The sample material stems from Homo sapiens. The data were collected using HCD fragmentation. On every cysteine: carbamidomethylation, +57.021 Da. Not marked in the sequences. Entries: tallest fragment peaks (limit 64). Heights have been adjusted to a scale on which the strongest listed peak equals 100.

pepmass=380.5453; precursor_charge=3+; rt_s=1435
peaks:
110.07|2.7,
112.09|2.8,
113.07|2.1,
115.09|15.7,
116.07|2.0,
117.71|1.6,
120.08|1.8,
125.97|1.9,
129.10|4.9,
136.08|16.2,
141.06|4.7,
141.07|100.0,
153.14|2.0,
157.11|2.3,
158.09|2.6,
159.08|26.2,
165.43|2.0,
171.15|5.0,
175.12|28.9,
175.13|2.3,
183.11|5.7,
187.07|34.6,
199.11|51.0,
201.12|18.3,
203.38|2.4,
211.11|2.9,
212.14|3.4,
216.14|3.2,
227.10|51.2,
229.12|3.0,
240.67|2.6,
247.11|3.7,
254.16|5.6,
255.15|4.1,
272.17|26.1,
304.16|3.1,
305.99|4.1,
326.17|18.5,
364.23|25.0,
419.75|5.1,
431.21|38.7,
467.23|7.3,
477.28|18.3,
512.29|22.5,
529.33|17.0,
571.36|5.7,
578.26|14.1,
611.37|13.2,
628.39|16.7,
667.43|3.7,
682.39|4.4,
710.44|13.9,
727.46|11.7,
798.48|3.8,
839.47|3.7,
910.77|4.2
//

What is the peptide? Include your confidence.
ADPEVVTRPR (prob. 0.99)

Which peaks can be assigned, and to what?
b2+ 187.07
y1+ 175.12
a2+ 159.08
y2+ 272.17
y6++ 364.23
y4-NH3+ 512.29
int(PEV) 326.17
y8++ 477.28
y4+ 529.33
y5+ 628.39
y6-NH3+ 710.44
y5-NH3+ 611.37
y6+ 727.46
y2-H2O+ 254.16
y7-H2O++ 419.75
int(PEVVTR) 682.39
y2-NH3+ 255.15
imm. R-NH3 112.09
y1-NH3+ 158.09
y1-H2O+ 157.11

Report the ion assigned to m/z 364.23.
mz=364.23; ion=y6++; description=the last 6 residues (VVTRPR), charge 2+